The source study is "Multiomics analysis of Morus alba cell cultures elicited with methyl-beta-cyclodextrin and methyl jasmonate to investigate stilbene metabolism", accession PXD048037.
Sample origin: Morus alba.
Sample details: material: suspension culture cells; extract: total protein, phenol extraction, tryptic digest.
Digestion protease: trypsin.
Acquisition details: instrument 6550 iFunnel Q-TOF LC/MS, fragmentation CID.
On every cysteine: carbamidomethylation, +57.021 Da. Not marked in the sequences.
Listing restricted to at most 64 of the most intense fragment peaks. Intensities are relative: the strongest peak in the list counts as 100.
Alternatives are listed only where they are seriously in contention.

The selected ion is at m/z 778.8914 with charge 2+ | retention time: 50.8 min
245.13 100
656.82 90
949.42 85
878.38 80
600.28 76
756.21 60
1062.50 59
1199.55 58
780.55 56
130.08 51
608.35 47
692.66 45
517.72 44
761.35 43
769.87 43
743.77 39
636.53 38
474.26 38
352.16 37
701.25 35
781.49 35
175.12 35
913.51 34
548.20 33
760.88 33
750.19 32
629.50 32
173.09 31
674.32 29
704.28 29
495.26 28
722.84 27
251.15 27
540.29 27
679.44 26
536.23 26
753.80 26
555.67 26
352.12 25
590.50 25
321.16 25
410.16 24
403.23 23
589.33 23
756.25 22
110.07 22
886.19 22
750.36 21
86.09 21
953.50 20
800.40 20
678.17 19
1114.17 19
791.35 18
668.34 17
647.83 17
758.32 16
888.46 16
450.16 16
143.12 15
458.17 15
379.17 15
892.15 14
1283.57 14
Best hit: IMLHLASSDDAEVR - 99%
PTMs: none; Monoisotopic mass: 1555.7664 Da; Mass error: +1.2 ppm; Cleavages seen: 10 of 13; Stretches of unproven order: I1-M2, S8-D10
Peak assignments:
* 175.12 = y1+
* 403.23 = y3+
* 474.26 = y4+
* 791.35 = y7+
* 878.38 = y8+
* 949.42 = y9+
* 1062.50 = y10+
* 1199.55 = y11+
* 600.28 = y11++
* 656.82 = y12++
* 245.13 = b2+
* 495.26 = b4+
* 608.35 = b5+
* 1283.57 = b12+
* 647.83 = y12-H2O++
* 769.87 = prec-H2O++
* 86.09 = immonium L/I
* 110.07 = immonium H